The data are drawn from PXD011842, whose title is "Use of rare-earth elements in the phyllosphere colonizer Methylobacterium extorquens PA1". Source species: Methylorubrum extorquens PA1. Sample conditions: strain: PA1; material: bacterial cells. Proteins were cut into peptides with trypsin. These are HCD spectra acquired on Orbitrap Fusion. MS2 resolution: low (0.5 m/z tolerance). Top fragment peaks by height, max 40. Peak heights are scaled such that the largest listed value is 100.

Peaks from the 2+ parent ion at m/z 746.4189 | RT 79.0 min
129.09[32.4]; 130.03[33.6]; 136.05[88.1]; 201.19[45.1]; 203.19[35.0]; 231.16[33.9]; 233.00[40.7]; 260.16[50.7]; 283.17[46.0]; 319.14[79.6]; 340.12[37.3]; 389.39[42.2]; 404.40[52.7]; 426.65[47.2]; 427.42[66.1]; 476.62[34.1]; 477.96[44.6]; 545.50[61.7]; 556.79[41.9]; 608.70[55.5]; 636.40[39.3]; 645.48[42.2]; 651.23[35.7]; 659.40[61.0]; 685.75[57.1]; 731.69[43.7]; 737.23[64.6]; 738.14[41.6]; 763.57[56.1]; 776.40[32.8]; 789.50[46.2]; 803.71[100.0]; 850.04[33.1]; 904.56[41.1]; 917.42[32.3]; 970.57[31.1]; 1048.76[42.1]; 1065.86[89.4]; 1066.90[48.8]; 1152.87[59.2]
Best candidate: SDHSPLALAQALIR (fairly high, 90%)
Formula: C65H110N20O20; Calculated mass: 1490.8205 Da; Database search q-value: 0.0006; From protein: Succinyl-diaminopimelate desuccinylase (dapE, A9W376)
Fragment ions: 203.19 (b2) | 340.12 (b3) | 427.42 (b4) | 645.48 (y12 2+) | 737.23 (parent-H2O 2+) | 1065.86 (y10) | 1066.90 (y10 13C) | 1152.87 (y11)